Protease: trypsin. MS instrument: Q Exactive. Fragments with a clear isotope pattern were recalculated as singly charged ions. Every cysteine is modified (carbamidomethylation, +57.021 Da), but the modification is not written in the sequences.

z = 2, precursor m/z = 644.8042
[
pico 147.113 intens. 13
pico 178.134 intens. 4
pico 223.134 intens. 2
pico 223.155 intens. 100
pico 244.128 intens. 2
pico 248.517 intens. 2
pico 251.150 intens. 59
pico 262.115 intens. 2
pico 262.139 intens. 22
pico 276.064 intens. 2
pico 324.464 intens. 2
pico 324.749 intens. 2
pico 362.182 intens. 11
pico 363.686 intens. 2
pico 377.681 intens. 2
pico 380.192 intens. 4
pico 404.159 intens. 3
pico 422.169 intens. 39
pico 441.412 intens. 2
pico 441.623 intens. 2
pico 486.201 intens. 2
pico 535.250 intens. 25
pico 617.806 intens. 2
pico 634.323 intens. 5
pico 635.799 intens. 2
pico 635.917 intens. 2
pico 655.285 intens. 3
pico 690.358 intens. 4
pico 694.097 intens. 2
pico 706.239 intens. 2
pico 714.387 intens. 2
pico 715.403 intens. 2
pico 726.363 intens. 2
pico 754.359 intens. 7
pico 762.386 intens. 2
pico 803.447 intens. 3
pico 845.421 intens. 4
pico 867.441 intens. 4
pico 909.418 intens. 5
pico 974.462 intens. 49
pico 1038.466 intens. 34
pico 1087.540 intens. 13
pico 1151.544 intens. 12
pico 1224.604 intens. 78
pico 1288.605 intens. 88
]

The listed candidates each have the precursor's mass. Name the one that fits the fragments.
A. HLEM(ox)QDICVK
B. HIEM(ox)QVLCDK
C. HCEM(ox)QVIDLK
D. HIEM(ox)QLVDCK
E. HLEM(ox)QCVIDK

Choose B, HIEM(ox)QVLCDK.

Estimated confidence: 99%
Matched peaks: 147.11 y1 +K, 262.14 y2 +D, 422.17 y3 +C, 535.25 y4 +L, 634.32 y5 +V, 762.39 y6 +Q, 909.42 y7 +M(ox), 1038.47 y8 +E, 1151.54 y9 +I, 251.15 b2 +HI, 380.19 b3 +E, 655.29 b5 +M(ox)Q, 754.36 b6 +V, 377.68 b6 2+, 867.44 b7 +L, 244.13 y2-H2O, 404.16 y3-H2O, 845.42 y7-CH4SO, 974.46 y8-CH4SO, 1087.54 y9-CH4SO, 362.18 b3-H2O, 690.36 b6-CH4SO, 223.16 a2, 726.36 a6, 635.80 precursor-H2O 2+, 1288.61 precursor, 276.06 int CD